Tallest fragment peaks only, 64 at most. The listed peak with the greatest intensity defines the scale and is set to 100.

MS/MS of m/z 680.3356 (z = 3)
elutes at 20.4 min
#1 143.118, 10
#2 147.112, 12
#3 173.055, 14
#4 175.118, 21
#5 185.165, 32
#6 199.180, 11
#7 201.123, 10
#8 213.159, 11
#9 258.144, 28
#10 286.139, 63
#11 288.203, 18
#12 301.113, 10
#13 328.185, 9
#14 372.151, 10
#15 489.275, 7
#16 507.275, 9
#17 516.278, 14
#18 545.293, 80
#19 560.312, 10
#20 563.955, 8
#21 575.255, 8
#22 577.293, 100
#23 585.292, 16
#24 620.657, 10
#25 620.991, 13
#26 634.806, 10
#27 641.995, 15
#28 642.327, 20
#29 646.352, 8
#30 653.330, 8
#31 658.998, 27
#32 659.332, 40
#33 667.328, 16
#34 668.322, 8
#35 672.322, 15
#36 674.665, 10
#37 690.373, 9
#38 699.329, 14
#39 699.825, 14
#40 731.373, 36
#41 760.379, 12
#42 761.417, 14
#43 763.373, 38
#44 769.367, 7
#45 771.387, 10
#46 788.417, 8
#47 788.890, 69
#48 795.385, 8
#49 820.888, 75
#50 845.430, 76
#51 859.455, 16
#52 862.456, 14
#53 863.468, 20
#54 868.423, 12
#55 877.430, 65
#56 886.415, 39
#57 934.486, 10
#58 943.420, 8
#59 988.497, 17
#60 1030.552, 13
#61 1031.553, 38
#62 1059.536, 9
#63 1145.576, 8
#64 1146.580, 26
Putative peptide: DGIIDKEDLRDTFAAM(ox)GR - almost certain
Mods: oxidation on M16 | Elemental formula: C85H139N25O31S | Theoretical neutral mass: 2037.9790 Da | Mass error: +2.9 ppm | Share of listed intensity explained: 65% | Source protein: Myosin regulatory light chain 11 (MYL11, Q96A32) | Residues: 42-59 | Protein's organism: Homo sapiens | Observed mass: 2037.985 Da | Order not shown by the fragments: L9-D11, F13-G17
Annotation: 577.29 [y10++], 545.29 [y10-CH4SO++], 845.43 [y15-CH4SO++], 820.89 [y14++], 788.89 [y14-CH4SO++], 877.43 [y15++], 286.14 [b3], 659.33 [parent-CH4SO+++ 13C], 886.42 [b8], 763.37 [y13++], 731.37 [y13-CH4SO++], 258.14 [a3], 659.00 [parent-CH4SO+++], 175.12 [y1], 642.33 [y17+++ 13C], 585.29 [y15+++], 667.33 [y12-CH4SO++], 642.00 [y17+++], 699.83 [y12++ 13C], 699.33 [y12++], 173.06 [b2], 868.42 [y15-H2O++], 634.81 [y11++], 771.39 [b7], 668.32 [y6], 769.37 [y7]

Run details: The sample comes from Homo sapiens. The sample: material: cell-derived xenograft tumor; extract: HA-agarose immunoprecipitate, tryptic digest. The enzyme used for digestion was trypsin. The measurements used Q Exactive HF as the mass spectrometer and HCD for fragmentation.